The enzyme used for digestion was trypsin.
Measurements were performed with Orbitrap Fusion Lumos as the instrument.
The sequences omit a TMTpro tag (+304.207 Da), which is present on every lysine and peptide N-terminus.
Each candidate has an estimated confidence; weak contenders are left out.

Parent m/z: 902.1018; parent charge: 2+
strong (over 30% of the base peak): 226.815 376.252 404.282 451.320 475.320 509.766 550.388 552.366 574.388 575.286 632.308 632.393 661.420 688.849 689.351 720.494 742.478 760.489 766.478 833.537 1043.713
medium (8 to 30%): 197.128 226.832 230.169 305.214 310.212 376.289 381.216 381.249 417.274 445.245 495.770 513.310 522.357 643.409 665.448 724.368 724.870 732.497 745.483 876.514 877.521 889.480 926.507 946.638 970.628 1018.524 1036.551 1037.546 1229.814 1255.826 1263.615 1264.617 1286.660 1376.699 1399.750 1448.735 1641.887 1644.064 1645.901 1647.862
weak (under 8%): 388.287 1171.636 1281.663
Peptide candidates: {"AVVSVPIIGIVK": 0.99}
Modified residues: only the fixed ones; Molecular formula: C73[13C]14H153N15[15N]4O20; Precursor mass error: +0.0 ppm; Matched intensity: 40%; Observed mass: 1802.189 Da
Ion assignments: 451.32 = y1, 1043.71 = y7, 760.49 = b5, 661.42 = b4, 742.48 = b5-H2O, 475.32 = b2, 376.25 = b1, 574.39 = b3, 720.49 = y4, 550.39 = y2, 310.21 = int(VPI), 305.21 = intact tag, 643.41 = b4-H2O, 522.36 = y7++, 732.50 = a5, 1229.81 = y9, 381.25 = int(PIIG), 970.63 = b7
Another precursor seems to contribute: AHTFQEMNLAPVLLPALTK, charge 3, m/z 901.52; its peaks: 513.31 = b2, 552.37 = y2, 665.45 = y3, 833.54 = y5, 889.48 = b5, 1018.52 = b6, 1255.83 = y9, 1263.62 = b8, 1376.70 = b9